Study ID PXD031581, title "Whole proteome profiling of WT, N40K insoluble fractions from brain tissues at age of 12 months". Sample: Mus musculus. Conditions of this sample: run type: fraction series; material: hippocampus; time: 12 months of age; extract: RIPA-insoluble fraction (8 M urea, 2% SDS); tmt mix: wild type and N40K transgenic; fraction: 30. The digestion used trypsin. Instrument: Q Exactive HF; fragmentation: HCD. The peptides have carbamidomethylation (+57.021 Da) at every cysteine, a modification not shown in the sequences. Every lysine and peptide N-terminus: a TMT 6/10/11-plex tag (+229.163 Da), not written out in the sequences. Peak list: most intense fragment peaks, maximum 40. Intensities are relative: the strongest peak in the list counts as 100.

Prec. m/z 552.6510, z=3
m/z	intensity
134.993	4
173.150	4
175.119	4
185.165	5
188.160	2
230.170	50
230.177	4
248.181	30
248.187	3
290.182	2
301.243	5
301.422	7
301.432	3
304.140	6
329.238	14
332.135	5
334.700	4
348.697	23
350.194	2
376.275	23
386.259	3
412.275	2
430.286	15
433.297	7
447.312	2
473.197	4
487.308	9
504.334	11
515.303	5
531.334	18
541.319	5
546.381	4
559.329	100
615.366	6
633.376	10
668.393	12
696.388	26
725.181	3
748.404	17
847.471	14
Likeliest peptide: VTEHIVDEQK
Confidence: 99%
Error: +1.0 ppm; Explained intensity: 76%; Cleavages seen: 9 of 9; Measured neutral mass: 1654.931 Da; Residues the ladder does not order: none
Assignments: intact tag = 230.170 | a1 = 301.243 | b1 = 329.238 | b4^2+ = 348.697 | y1 = 376.275 | b2-18 = 412.275 | b2 = 430.286 | y2-17 = 487.308 | y2 = 504.334 | a3 = 531.334 | b3-18 = 541.319 | b3 = 559.329 | y3-18 = 615.366 | y3 = 633.376 | a4 = 668.393 | b4 = 696.388 | y4 = 748.404 | y5 = 847.471